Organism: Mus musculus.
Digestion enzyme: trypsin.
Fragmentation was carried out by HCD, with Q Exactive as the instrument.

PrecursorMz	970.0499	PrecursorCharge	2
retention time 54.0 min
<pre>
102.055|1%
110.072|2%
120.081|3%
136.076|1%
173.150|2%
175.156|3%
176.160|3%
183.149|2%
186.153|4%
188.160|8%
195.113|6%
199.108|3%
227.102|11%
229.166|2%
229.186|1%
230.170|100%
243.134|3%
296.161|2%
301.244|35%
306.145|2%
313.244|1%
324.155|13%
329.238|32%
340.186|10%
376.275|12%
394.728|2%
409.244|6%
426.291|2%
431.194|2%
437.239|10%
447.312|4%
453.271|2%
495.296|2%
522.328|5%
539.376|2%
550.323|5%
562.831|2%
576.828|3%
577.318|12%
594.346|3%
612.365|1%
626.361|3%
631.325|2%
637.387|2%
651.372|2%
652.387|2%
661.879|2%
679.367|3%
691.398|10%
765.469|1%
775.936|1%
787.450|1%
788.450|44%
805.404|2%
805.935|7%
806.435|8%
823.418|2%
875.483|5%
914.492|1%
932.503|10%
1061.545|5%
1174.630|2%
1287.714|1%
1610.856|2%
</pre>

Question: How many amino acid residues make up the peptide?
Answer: Length: 13 residues.

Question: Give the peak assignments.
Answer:
376.275 y1 +K[+229.1629]
594.346 y2 +W[+31.9898]
691.398 y3 +P
788.450 y4 +P
875.483 y5 +S
932.503 y6 +G
1061.545 y7 +E
1174.630 y8 +L
1287.714 y9 +L
1610.856 y12 +PPE
805.935 y12++
329.238 b1 +[+229.1629]-V
426.291 b2 +P
652.387 b4 +PE
765.469 b5 +L
577.318 y2-NH3
914.492 y6-H2O
301.244 a1
195.113 internal PP
199.108 internal PE-CO
227.102 internal PE
243.134 internal EL
306.145 internal PPE-H2O
324.155 internal PPE
340.186 internal PEL
437.239 internal PPEL
453.271 internal PELL
550.323 internal PPELL
679.367 internal PPELLE
102.055 Imm-E
230.170 cleaved tag
806.435 y12++ isotope

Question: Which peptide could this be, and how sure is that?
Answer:
1. [+229.1629]-VPPELLEGSPPW[+31.9898]K[+229.1629] (strong, 90%)

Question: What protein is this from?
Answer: Microtubule-associated protein (Map4, A0A0G2JFH2), residues 64 to 76.

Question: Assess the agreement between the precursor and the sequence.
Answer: The error is -0.8 ppm relative to the theoretical m/z of 970.0507.

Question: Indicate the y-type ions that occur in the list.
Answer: y1, y2, y3, y4, y5, y6, y7, y8, y9 and y12.

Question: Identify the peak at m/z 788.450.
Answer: m/z 788.450 is due to y4, that is, the last 4 residues (PPWK), charge 1+.